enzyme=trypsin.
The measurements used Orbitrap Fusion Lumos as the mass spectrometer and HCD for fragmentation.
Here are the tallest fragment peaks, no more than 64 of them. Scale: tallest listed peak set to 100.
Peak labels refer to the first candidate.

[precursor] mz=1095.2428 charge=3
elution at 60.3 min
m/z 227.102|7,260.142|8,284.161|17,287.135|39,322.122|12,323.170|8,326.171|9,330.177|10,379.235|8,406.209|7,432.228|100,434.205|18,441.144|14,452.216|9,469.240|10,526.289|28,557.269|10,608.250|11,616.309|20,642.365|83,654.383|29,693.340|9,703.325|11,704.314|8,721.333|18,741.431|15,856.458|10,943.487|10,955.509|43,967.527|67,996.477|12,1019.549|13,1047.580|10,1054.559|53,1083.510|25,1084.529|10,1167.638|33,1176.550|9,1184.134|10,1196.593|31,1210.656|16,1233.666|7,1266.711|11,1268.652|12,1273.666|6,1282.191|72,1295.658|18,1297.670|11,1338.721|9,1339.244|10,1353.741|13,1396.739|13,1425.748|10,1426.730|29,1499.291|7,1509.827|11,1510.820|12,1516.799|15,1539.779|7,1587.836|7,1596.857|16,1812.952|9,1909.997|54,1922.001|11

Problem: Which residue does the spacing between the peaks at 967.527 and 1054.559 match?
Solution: The spacing of 87.032 matches serine (S), whose residue mass is 87.032.

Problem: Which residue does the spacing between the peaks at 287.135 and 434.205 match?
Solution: The interval measures 147.070 and matches phenylalanine (F), residue mass 147.068.

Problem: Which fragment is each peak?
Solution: 432.23: y4, 642.37: y6, 741.43: y7, 967.53: y9, 1054.56: y10, 1167.64: y11, 1266.71: y12, 1353.74: y13, 1516.80: y14, 1587.84: y15, 1812.95: y17, 1910.00: y18, 955.51: y18++, 1019.55: y19++, 1184.13: y22++, 1233.67: y23++, 1282.19: y24++, 1338.72: y25++, 1425.75: y26++, 1499.29: y27++, 287.14: b3, 434.21: b4, 608.25: b5, 721.33: b6, 1426.73: b26++, 260.14: y2-H2O, 1273.67: y24-NH3++, 703.33: b6-H2O, 704.31: b6-NH3, 406.21: a4, 693.34: a6, 227.10: int PE, 284.16: int PVS, 322.12: int FC[Propionamide], 323.17: int PPQ, 326.17: int PEV, 526.29: int PVSLE, 557.27: int PPQAY, 654.38: int PVSLEK

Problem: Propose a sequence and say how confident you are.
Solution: TGQFC[Propionamide]LPVSLEKPPQAYSVLSPEVPLPGMK
ID confidence: 90%

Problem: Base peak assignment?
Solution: m/z 432.228 is due to y4, that is, the last 4 residues (PGMK), charge 1+.

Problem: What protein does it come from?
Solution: Dedicator of cytokinesis protein 7 (DOCK7, Q96N67), residues 682 to 711.

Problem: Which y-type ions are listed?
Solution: y4, y6, y7, y9, y10, y11, y12, y13, y14, y15, y17, y18, y19, y22, y23, y24, y25, y26 and y27.

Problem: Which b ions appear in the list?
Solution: b3, b4, b5, b6 and b26.